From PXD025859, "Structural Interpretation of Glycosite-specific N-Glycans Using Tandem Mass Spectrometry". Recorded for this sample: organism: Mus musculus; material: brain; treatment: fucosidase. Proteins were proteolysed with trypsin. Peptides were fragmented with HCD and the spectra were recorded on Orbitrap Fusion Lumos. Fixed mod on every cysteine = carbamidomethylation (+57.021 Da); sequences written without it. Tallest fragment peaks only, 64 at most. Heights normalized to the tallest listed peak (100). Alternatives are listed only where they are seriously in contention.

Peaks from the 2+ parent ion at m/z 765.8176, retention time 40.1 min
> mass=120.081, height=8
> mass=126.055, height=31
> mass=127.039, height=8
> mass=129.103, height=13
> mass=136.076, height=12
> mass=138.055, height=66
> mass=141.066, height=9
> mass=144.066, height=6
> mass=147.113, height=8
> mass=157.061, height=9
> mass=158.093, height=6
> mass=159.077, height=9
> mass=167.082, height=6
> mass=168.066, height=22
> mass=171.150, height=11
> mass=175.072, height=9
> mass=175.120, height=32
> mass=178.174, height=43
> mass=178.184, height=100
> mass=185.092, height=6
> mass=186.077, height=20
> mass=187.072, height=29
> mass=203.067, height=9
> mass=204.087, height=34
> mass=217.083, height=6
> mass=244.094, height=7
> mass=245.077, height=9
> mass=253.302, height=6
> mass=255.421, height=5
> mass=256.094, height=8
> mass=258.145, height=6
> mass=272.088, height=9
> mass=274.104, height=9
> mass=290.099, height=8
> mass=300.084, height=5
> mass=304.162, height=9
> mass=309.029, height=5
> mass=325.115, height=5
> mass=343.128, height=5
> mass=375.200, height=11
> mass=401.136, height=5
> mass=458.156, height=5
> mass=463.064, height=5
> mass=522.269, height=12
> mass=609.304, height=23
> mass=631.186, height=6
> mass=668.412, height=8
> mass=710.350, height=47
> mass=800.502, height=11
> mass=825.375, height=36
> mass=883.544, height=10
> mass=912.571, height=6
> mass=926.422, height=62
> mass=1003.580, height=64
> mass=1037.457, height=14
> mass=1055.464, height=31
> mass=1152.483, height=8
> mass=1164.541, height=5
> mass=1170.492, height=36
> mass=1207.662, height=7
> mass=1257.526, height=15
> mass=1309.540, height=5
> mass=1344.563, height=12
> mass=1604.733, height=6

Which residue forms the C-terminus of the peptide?
Arginine (R)

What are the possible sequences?
ADSSDETDTSFAER
Reliability: high

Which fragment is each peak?
mz,ion
120.081,imm. F
157.061,internal SS-H2O
158.093,y1-NH3
159.077,a2
175.072,internal SS
175.120,y1
187.072,b2
203.067,internal DS
217.083,internal TD
245.077,internal DE
256.094,b3-H2O
272.088,internal DSS-H2O
274.104,b3
290.099,internal DSS
304.162,y2
343.128,b4-H2O
375.200,y3
458.156,b5-H2O
522.269,y4
609.304,y5
710.350,y6
825.375,y7
926.422,y8
1037.457,y9-H2O
1055.464,y9
1152.483,y10-H2O
1170.492,y10
1257.526,y11
1344.563,y12